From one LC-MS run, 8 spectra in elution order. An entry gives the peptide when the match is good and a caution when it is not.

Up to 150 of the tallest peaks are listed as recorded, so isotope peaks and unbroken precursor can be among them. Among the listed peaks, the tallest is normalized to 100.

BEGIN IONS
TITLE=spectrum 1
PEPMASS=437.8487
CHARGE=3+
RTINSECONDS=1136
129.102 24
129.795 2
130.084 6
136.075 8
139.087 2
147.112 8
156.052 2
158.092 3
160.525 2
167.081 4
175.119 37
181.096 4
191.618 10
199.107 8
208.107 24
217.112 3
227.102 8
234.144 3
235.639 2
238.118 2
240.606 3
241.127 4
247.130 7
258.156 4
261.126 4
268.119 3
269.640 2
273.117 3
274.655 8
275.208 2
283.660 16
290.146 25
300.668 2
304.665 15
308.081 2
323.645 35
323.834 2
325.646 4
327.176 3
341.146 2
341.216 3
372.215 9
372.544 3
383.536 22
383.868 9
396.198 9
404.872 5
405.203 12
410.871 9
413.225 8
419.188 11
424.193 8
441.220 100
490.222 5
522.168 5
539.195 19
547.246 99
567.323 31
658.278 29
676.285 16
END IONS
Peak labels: 175.119 = y1 +R; 290.146 = y2 +D; 419.188 = y3 +E; 490.222 = y4 +A; 547.246 = y5 +G; 676.285 = y6 +E; 258.156 = b2 +TR; 539.195 = b4 +S[+79.9663]N; 158.092 = y1-NH3; 273.117 = y2-NH3; 658.278 = y6-H2O; 241.127 = b2-NH3; 327.176 = b3-H3PO4; 441.220 = b4-H3PO4; 522.168 = b4-NH3; 269.640 = b5-H3PO4²⁺; 199.107 = int(PE-CO); 227.102 = int(PE); 341.146 = int(NPE)
Peptide call: TRS[+79.9663]NPEGAEDR
Confidence: fairly confident, 95%
Close rivals: n/a
Molecular formula: C47H79N18O24P; Source protein: BRISC and BRCA1-A complex member 1 (BABAM1, Q9NWV8)

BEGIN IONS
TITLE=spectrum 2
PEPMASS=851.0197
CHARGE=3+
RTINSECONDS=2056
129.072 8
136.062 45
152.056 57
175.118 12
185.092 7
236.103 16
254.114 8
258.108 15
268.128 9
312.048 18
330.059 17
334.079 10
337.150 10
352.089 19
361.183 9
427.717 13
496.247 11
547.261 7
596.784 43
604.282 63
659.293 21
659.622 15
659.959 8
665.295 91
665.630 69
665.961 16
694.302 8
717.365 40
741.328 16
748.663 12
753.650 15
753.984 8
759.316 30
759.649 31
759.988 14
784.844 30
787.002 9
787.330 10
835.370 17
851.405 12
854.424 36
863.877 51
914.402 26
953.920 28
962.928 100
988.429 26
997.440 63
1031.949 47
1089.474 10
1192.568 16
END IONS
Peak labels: 175.118 = y1 +R; 361.183 = y3 +GE; 547.261 = y4 +W; 604.282 = y5 +G; 717.365 = y6 +I; 854.424 = y7 +H; 427.717 = y7²⁺; 496.247 = y8²⁺ +H; 1192.568 = y11 +SGG; 596.784 = y11²⁺; 741.328 = y14²⁺ +SSD; 784.844 = y15²⁺ +S; 835.370 = y16²⁺ +T; 863.877 = y17²⁺ +G; 914.402 = y18²⁺ +T; 962.928 = y19²⁺ +P; 759.316 = y22³⁺ +PSS[+79.9663]; 997.440 = y20-H3PO4²⁺; 1089.474 = y22-H3PO4²⁺; 258.108 = b3-H2O; 185.092 = int(PS); 334.079 = int(PSS[+79.9663]-H2O); 352.089 = int(PSS[+79.9663]); 759.649 = y22³⁺ M+1; 759.988 = y22³⁺ M+2
Peptide call: SSTPSS[+79.9663]PTGTSSSDSGGHHIGWGER
Confidence: fairly confident, 85%
Close rivals: SST[+79.9663]PSSPTGTSSSDSGGHHIGWGER [doubtful, 5%]
The doubt is over which residue is modified.
Molecular formula: C100H152N33O44P; Source protein: Phosphorylase b kinase regulatory subunit alpha, liver isoform (PHKA2, P46019)

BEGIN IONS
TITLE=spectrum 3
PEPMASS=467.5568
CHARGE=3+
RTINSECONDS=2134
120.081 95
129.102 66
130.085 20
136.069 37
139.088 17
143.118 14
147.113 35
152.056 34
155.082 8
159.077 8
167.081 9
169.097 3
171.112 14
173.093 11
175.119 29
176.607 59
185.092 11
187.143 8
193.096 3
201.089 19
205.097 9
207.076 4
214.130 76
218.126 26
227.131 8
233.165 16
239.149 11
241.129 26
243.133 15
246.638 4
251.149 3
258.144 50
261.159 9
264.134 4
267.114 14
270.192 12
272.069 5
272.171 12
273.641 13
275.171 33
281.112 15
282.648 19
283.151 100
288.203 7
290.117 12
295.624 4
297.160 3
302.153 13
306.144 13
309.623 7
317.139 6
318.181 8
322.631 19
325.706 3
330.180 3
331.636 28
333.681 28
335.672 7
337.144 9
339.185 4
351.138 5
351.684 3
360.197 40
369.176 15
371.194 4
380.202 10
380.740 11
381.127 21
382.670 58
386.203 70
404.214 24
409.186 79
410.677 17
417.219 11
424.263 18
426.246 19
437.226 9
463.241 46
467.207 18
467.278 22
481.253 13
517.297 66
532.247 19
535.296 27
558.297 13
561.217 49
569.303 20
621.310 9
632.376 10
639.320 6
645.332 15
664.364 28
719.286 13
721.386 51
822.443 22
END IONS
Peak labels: 147.113 = y1 +K; 275.171 = y2 +Q; 404.214 = y3 +E; 517.297 = y4 +I; 664.364 = y5 +F; 721.386 = y6 +G; 214.130 = b2 +RG; 381.127 = b3 +S[+79.9663]; 290.117 = b5²⁺ +PT; 129.102 = y1-H2O; 130.085 = y1-NH3; 258.144 = y2-NH3; 386.203 = y3-H2O; 283.151 = b3-H3PO4; 380.202 = b4-H3PO4; 481.253 = b5-H3PO4; 561.217 = b5-H2O; 241.129 = b5-H3PO4²⁺; 281.112 = b5-H2O²⁺; 331.636 = b6-H2O²⁺; 639.320 = b7-H3PO4; 719.286 = b7-H2O; 159.077 = int(TG); 205.097 = int(GF); 233.165 = int(FI-CO); 243.133 = int(IE); 261.159 = int(FI); 306.144 = int(TGF); 318.181 = int(GFI); 371.194 = int(IEQ); 120.081 = imm. F
Peptide call: RGS[+79.9663]PTTGFIEQK
Confidence: confident, 99%
Close rivals: n/a
Molecular formula: C57H94N17O22P; Source protein: Protein FAM83H (FAM83H, Q6ZRV2)

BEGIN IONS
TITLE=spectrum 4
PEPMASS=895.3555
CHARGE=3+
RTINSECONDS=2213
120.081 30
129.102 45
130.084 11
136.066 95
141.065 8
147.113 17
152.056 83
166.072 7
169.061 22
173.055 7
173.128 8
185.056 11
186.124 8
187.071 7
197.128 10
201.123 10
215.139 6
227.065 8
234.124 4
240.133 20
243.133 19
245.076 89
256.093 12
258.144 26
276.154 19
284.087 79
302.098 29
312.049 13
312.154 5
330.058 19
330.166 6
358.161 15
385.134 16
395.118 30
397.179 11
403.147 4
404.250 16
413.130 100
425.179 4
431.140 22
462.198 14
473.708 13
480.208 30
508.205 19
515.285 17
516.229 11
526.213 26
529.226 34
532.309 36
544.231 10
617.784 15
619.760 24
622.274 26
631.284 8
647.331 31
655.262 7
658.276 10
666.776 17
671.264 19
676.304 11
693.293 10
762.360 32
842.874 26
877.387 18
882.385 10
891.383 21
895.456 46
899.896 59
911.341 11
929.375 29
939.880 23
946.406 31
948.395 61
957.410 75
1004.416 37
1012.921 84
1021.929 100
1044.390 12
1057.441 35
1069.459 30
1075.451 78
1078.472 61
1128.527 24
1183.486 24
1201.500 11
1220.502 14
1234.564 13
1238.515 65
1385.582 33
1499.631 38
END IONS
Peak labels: 147.113 = y1 +K; 276.154 = y2 +E; 404.250 = y3 +K; 532.309 = y4 +Q; 647.331 = y5 +D; 762.360 = y6 +D; 877.387 = y7 +D; 1044.390 = y8 +S[+79.9663]; 187.071 = b2 +EG; 302.098 = b3 +D; 431.140 = b4 +E; 544.231 = b5 +L; 1201.500 = b11; 129.102 = y1-H2O; 130.084 = y1-NH3; 258.144 = y2-H2O; 515.285 = y4-NH3; 946.406 = y8-H3PO4; 473.708 = y8-H3PO4²⁺; 1075.451 = y9-H3PO4; 1238.515 = y10-H3PO4; 619.760 = y10-H3PO4²⁺; 1385.582 = y11-H3PO4; 693.293 = y11-H3PO4²⁺; 1499.631 = y12-H3PO4; 842.874 = y14-H3PO4²⁺; 899.896 = y15-H3PO4²⁺; 939.880 = y15-H2O²⁺; 957.410 = y16-H3PO4²⁺; 1021.929 = y17-H3PO4²⁺; 1078.472 = y18-H3PO4²⁺; 169.061 = b2-H2O; 284.087 = b3-H2O; 413.130 = b4-H2O; 526.213 = b5-H2O; 655.262 = b6-H2O; 1183.486 = b11-H2O; 403.147 = a4; 516.229 = a5; 173.055 = int(GD); 186.124 = int(GK); 215.139 = int(EL-CO); 227.065 = int(DE-H2O); 243.133 = int(EL); 245.076 = int(DE); 358.161 = int(DEL); 425.179 = int(NFY); 120.081 = imm. F
Peptide call: EGDELEDNGKNFYES[+79.9663]DDDQKEK
Confidence: confident, 99%
Close rivals: n/a
Molecular formula: C107H159N28O51P; Source protein: AP-3 complex subunit beta-1 (AP3B1, O00203)

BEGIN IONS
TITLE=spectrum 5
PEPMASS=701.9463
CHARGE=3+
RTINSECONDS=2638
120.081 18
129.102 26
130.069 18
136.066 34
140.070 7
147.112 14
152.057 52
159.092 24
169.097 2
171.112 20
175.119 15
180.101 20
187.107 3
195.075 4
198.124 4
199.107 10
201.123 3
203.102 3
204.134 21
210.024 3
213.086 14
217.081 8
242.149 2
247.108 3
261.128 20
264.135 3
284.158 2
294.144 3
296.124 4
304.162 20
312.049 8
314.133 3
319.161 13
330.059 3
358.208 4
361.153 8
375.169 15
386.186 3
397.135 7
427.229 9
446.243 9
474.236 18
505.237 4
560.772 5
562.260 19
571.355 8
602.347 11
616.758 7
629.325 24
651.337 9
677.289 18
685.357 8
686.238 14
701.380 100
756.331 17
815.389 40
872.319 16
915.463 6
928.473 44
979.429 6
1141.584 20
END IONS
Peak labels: 147.112 = y1 +K; 204.134 = y2 +G; 319.161 = y3 +D; 505.237 = y4 +W; 562.260 = y5 +G; 677.289 = y6 +D; 616.758 = y11²⁺; 686.238 = b6; 872.319 = b7 +W; 129.102 = y1-H2O; 187.107 = y2-NH3; 198.124 = b2-H2O; 199.107 = b2-NH3; 296.124 = int(PTD-H2O); 314.133 = int(PTD); 159.092 = imm. W
Peptide call: KSS[+79.9663]TSDWPTDNQDGWDGK
Confidence: doubtful, 25%
Close rivals: KSSTS[+79.9663]DWPTDNQDGWDGK [doubtful, 25%]; KS[+79.9663]STSDWPTDNQDGWDGK [doubtful, 25%]; KSST[+79.9663]SDWPTDNQDGWDGK [doubtful, 10%]
The doubt is over which residue is modified.
Source protein: Histone acetyltransferase KAT6A (KAT6A, Q92794)

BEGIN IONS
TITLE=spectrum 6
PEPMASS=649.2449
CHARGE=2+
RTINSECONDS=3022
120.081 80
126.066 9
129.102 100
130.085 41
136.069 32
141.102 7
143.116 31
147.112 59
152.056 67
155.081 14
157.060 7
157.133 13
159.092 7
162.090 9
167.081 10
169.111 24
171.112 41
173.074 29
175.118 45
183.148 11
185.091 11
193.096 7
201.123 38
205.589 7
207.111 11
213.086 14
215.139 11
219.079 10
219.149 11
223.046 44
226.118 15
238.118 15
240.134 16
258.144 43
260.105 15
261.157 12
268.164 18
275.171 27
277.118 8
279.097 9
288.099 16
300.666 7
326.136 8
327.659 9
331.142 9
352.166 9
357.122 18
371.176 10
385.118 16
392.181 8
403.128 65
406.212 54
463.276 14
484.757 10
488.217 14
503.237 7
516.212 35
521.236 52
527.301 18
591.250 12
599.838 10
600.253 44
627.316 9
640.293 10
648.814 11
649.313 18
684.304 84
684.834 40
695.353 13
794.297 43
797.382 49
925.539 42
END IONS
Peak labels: 147.112 = y1 +K; 275.171 = y2 +Q; 406.212 = y3 +M; 521.236 = y4 +D; 684.304 = y5 +Y; 797.382 = y6 +L; 219.079 = b2 +SM; 129.102 = y1-H2O; 130.085 = y1-NH3; 258.144 = y2-NH3; 288.099 = b3-H3PO4; 403.128 = b4-H3PO4; 516.212 = b5-H3PO4; 794.297 = b7-H3PO4; 600.253 = p-H3PO4²⁺; 392.181 = int(DLY)
Peptide call: SMS[+79.9663]DLYDMQK
Confidence: leaning, 70%
Close rivals: S[+79.9663]MSDLYDMQK [doubtful, 30%]
The doubt is over which residue is modified.
Source protein: Solute carrier family 45 member 4 (SLC45A4, Q5BKX6)

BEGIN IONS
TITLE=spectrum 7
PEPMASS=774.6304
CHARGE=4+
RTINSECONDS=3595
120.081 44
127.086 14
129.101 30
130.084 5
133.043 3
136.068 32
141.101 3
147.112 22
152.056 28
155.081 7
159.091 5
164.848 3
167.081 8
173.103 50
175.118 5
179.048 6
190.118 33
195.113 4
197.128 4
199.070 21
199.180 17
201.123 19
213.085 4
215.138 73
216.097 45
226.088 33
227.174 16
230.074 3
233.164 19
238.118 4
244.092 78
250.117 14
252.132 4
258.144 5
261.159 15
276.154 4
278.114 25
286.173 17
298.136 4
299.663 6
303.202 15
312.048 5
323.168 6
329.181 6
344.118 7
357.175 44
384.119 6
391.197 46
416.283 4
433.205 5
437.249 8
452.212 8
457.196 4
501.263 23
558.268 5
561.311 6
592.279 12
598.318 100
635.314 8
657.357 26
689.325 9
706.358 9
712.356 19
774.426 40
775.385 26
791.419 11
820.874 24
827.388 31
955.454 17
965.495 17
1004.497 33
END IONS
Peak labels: 147.112 = y1 +K; 276.154 = y2 +E; 501.263 = y4 +PQ; 299.663 = y5²⁺ +P; 712.356 = y6 +N; 827.388 = y7 +D; 955.454 = y8 +Q; 244.092 = b2 +NE; 357.175 = b3 +I; 598.318 = b5 +LQ; 129.101 = y1-H2O; 130.084 = y1-NH3; 258.144 = y2-H2O; 965.495 = b17-H3PO4²⁺; 216.097 = a2; 329.181 = a3; 323.168 = int(PPQ); 452.212 = int(PPQE)
Peptide call: NEILQGKLSQLEEHLS[+79.9663]QLQDNPPQEK
Confidence: tentative, 60%
Close rivals: NEILQGKLS[+79.9663]QLEEHLSQLQDNPPQEK [doubtful, 30%]
The doubt is over which residue is modified.
Source protein: Nuclear mitotic apparatus protein 1 (NUMA1, Q14980)

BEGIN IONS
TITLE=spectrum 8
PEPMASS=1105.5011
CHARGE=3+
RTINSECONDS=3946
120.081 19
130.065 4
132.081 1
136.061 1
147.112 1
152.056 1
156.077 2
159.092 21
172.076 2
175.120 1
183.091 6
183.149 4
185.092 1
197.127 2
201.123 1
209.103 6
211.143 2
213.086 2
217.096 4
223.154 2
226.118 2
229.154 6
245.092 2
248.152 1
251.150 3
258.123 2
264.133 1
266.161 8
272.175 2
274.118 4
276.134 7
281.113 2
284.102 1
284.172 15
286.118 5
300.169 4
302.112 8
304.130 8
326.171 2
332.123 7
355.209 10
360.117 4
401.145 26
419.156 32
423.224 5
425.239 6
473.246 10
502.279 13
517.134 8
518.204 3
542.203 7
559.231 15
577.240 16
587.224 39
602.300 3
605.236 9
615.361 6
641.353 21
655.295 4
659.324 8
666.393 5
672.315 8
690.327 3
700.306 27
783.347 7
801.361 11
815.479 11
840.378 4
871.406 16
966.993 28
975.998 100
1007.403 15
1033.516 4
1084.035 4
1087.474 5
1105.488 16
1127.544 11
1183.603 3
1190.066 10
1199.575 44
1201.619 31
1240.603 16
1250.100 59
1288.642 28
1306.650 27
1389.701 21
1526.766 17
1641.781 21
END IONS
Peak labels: 147.112 = y1 +K; 284.172 = y2 +H; 355.209 = y3 +A; 502.279 = y4 +F; 615.361 = y5 +L; 815.479 = y7 +SL; 1201.619 = y11; 1288.642 = y12 +S; 1389.701 = y13 +T; 1526.766 = y14 +H; 1641.781 = y15 +D; 975.998 = y18²⁺ +PLV; 1033.516 = y19²⁺ +D; 1084.035 = y20²⁺ +T; 1127.544 = y21²⁺ +S; 1199.575 = y23²⁺ +GS; 1250.100 = y24²⁺ +T; 1306.650 = y25²⁺ +L; 517.134 = b4; 266.161 = y2-H2O; 1183.603 = y11-H2O; 966.993 = y18-H2O²⁺; 304.130 = b3-H3PO4; 419.156 = b4-H3PO4; 605.236 = b5-H3PO4; 183.149 = int(PL-CO); 185.092 = int(SP); 201.123 = int(SL); 209.103 = int(AH); 211.143 = int(PL); 213.086 = int(DP); 272.175 = int(WL-CO); 274.118 = int(DW-CO); 300.169 = int(WL); 302.112 = int(DW); 326.171 = int(DPL); 425.239 = int(DPLV); 120.081 = imm. F; 159.092 = imm. W
Peptide call: SS[+79.9663]FDWLTGSSTDPLVDHTSPSSDSLLFAHK
Confidence: tentative, 60%
Close rivals: S[+79.9663]SFDWLTGSSTDPLVDHTSPSSDSLLFAHK [tentative, 40%]
The doubt is over which residue is modified.
Source protein: DNA-dependent protein kinase catalytic subunit (PRKDC, P78527)

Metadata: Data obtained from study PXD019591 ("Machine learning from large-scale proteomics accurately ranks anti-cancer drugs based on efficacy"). Sample source (organism): Homo sapiens. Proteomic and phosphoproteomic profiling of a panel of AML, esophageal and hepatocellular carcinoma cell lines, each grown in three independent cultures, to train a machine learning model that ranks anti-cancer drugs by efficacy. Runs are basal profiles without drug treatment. Sample conditions: material: cancer cell line. Protein digestion was performed with trypsin. Mass spectrometer used: Q Exactive Plus.